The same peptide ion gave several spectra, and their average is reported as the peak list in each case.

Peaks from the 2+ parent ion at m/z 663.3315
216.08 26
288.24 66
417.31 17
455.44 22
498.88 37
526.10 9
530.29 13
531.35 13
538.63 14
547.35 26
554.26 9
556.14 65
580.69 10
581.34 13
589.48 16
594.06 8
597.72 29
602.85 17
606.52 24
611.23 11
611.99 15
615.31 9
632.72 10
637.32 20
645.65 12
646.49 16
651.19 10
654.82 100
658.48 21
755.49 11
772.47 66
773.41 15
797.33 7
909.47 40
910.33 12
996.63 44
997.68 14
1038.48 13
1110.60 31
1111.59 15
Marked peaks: 288.24 is y2 +IR, 530.29 is y4 +LE, 658.48 is y5 +Q, 772.47 is y6 +N, 996.63 is y8 +SH, 498.88 is y8^2+, 1110.60 is y9 +N, 556.14 is y9^2+, 606.52 is y10^2+ +T, 216.08 is b2 +NT, 554.26 is b5 +NSH, 1038.48 is b9, 755.49 is y6-NH3, 651.19 is b6-NH3, 417.31 is y3 or b4, 455.44 is y7^2+ or b8^2+, 909.47 is y7 or b8, 654.82 is precursor-H2O^2+, 773.41 is y6 isotope, 997.68 is y8 isotope, 1111.59 is y9 isotope
Candidate: NTNSHNQLEIR
Assignment confidence: very strong, 99%
Other contenders: none close
Monoisotopic mass: 1324.6484 Da
Intensity explained: 71%
Protein: Serine endoprotease DegS (degS, P0AEE3)
Residues whose order the peaks leave open: S4-H5, L8-E9, I10-R11

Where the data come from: Sample species: Escherichia coli. Peptides were fragmented with HCD. Fragment masses are of low resolution, good to about 0.5 m/z.